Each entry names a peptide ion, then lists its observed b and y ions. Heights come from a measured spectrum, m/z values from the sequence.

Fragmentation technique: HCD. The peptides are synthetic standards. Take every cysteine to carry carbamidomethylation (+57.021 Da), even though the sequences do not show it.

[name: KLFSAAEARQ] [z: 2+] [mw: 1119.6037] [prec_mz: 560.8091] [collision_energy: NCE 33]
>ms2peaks
147.0764 (16)[y1] 242.1863 (18)[b2] 303.1775 (2)[y2] 374.2146 (20)[y3] 389.2547 (9)[b3] 440.2196 (1)[y8²⁺]
476.2867 (2)[b4] 487.7745 (5)[b9²⁺] 503.2572 (8)[y4] 547.3239 (3)[b5] 574.2944 (19)[y5] 618.3610 (2)[b6]
645.3315 (22)[y6] 732.3635 (55)[y7] 747.4036 (2)[b7] 879.4319 (100)[y8] 992.5160 (37)[y9]

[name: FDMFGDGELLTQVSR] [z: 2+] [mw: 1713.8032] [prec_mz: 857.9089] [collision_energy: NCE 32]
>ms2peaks
175.1190 (10)[y1] 262.1510 (24)[y2] 263.1026 (80)[b2] 361.2194 (16)[y3] 394.1431 (38)[b3] 489.2780 (20)[y4]
541.2115 (2)[b4] 590.3256 (54)[y5] 598.2330 (1)[b5] 661.3409 (2)[y12²⁺] 703.4097 (43)[y6] 713.2599 (2)[b6]
726.8612 (1)[y13²⁺] 816.4938 (45)[y7] 899.3240 (3)[b8] 945.5364 (14)[y8] 1002.5579 (61)[y9] 1012.4081 (1)[b9]
1117.5848 (28)[y10] 1174.6062 (100)[y11] 1321.6747 (39)[y12] 1452.7151 (6)[y13] 1567.7421 (3)[y14]

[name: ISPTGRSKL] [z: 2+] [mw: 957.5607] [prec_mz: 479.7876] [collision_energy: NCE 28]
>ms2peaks
201.1234 (11)[b2] 379.7296 (100)[y7²⁺] 414.2403 (2)[b8²⁺] 423.2456 (24)[y8²⁺] 560.3515 (3)[y5] 661.3992 (6)[y6]
758.4519 (31)[y7] 845.4839 (6)[y8]

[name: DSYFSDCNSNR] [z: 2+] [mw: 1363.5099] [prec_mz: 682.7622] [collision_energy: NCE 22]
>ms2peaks
175.1190 (3)[y1] 203.0663 (6)[b2] 289.1619 (4)[y2] 366.1296 (38)[b3] 376.1939 (7)[y3] 490.2368 (7)[y4]
500.2011 (18)[y8²⁺] 513.1980 (19)[b4] 581.7327 (41)[y9²⁺] 600.2300 (7)[b5] 625.2488 (2)[y10²⁺] 650.2675 (15)[y5]
715.2570 (3)[b6] 765.2944 (29)[y6] 852.3265 (100)[y7] 875.2876 (1)[b7] 989.3306 (1)[b8] 999.3949 (62)[y8]
1076.3625 (1)[b9] 1162.4583 (5)[y9]

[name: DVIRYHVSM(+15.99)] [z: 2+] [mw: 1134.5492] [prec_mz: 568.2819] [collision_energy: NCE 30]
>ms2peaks
166.0532 (35)[y1] 215.1026 (11)[b2] 253.0853 (100)[y2] 328.1867 (2)[b3] 352.1537 (17)[y3] 392.7086 (71)[b6²⁺]
442.2429 (33)[b7²⁺] 461.2342 (7)[y7²⁺] 484.2878 (11)[b4] 485.7589 (55)[b8²⁺] 489.2126 (6)[y4] 510.7684 (8)[y8²⁺]
647.3511 (11)[b5] 652.2759 (4)[y5] 784.4100 (76)[b6] 808.3770 (11)[y6] 883.4785 (64)[b7] 921.4611 (10)[y7]
970.5105 (9)[b8]

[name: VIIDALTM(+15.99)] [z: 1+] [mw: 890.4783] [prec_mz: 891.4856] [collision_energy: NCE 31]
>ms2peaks
166.0532 (30)[y1] 213.1598 (48)[b2] 267.1009 (100)[y2] 326.2438 (10)[b3] 380.1850 (33)[y3] 441.2708 (30)[b4]
451.2221 (8)[y4] 512.3079 (92)[b5] 566.2490 (5)[y5] 625.3920 (11)[b6] 679.3331 (5)[y6] 726.4396 (10)[b7]

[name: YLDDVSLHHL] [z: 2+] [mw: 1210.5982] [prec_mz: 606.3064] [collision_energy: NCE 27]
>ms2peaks
132.1019 (2)[y1] 269.1608 (11)[y2] 277.1547 (30)[b2] 392.1816 (11)[b3] 406.2197 (12)[y3] 468.2327 (12)[y8²⁺]
507.2086 (10)[b4] 519.3038 (5)[y4] 524.7747 (12)[y9²⁺] 540.7591 (6)[b9²⁺] 705.4042 (12)[y6] 820.4312 (19)[y7]
935.4581 (100)[y8] 943.4520 (3)[b8] 1048.5422 (12)[y9]

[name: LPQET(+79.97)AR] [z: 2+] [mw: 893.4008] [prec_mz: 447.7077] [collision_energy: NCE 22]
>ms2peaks
175.1190 (2)[y1] 211.1441 (6)[b2] 246.1561 (6)[y2] 342.6393 (4)[y5²⁺] 391.1656 (100)[y6²⁺] 468.2453 (1)[b4]
556.2126 (3)[y4] 684.2712 (5)[y5] 781.3240 (8)[y6]

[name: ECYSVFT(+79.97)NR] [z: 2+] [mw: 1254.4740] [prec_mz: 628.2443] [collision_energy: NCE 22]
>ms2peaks
175.1190 (6)[y1] 289.1619 (15)[y2] 290.0805 (38)[b2] 453.1439 (15)[b3] 470.1759 (28)[y3] 483.7077 (24)[y7²⁺]
540.1759 (6)[b4] 563.7230 (9)[y8²⁺] 617.2443 (100)[y4] 639.2443 (4)[b5] 716.3127 (37)[y5] 786.3127 (7)[b6]
803.3447 (77)[y6] 966.4081 (58)[y7]

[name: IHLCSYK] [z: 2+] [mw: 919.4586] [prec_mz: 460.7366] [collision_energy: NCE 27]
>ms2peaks
147.1128 (6)[y1] 251.1503 (30)[b2] 310.1761 (3)[y2] 364.2343 (5)[b3] 397.2082 (4)[y3] 404.1945 (100)[y6²⁺]
557.2388 (10)[y4] 611.2970 (2)[b5] 670.3229 (52)[y5] 774.3604 (2)[b6] 807.3818 (10)[y6]

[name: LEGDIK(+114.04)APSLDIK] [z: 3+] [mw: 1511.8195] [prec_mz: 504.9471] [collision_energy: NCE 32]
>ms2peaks
147.1128 (14)[y1] 243.1339 (33)[b2] 260.1969 (40)[y2] 300.1554 (3)[b3] 336.7000 (17)[y6²⁺] 372.2185 (1)[y7²⁺]
375.2238 (10)[y3] 385.7058 (2)[b6²⁺] 415.1823 (26)[b4] 488.3079 (7)[y4] 493.2875 (9)[y8²⁺] 528.2664 (16)[b5]
549.8295 (8)[y9²⁺] 575.3399 (16)[y5] 607.3430 (2)[y10²⁺] 635.8537 (2)[y11²⁺] 672.3926 (100)[y6] 700.3750 (3)[y12²⁺]
743.4298 (47)[y7] 770.4043 (3)[b6] 841.4414 (3)[b7] 985.5677 (7)[y8]

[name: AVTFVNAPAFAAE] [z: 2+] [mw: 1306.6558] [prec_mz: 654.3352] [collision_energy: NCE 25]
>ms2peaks
148.0604 (100)[y1] 171.1128 (15)[b2] 219.0975 (88)[y2] 272.1605 (12)[b3] 290.1347 (14)[y3] 419.2289 (11)[b4]
437.2031 (7)[y4] 518.2973 (15)[b5] 605.2930 (62)[y6] 632.3402 (13)[b6] 676.3301 (12)[y7] 703.3774 (38)[b7]
790.3730 (9)[y8] 871.4672 (24)[b9] 889.4414 (5)[y9] 1018.5356 (26)[b10] 1089.5728 (25)[b11] 1160.6099 (11)[b12]

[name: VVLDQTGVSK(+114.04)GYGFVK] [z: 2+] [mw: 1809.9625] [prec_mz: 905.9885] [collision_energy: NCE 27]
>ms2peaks
147.1128 (20)[y1] 199.1441 (57)[b2] 246.1812 (16)[y2] 312.2282 (14)[b3] 427.2551 (20)[b4] 450.2711 (24)[y4]
555.3137 (10)[b5] 613.3344 (12)[y5] 628.8353 (7)[y11²⁺] 656.3614 (16)[b6] 670.3559 (39)[y6] 692.8646 (7)[y12²⁺]
713.3828 (14)[b7] 750.3781 (36)[y13²⁺] 806.9201 (81)[y14²⁺] 812.4512 (11)[b8] 856.4543 (23)[y15²⁺] 912.4938 (19)[y7]
999.5258 (96)[y8] 1098.5942 (23)[y9] 1155.6157 (100)[y10] 1256.6633 (60)[y11] 1384.7219 (21)[y12] 1499.7489 (28)[y13]
1612.8330 (18)[y14]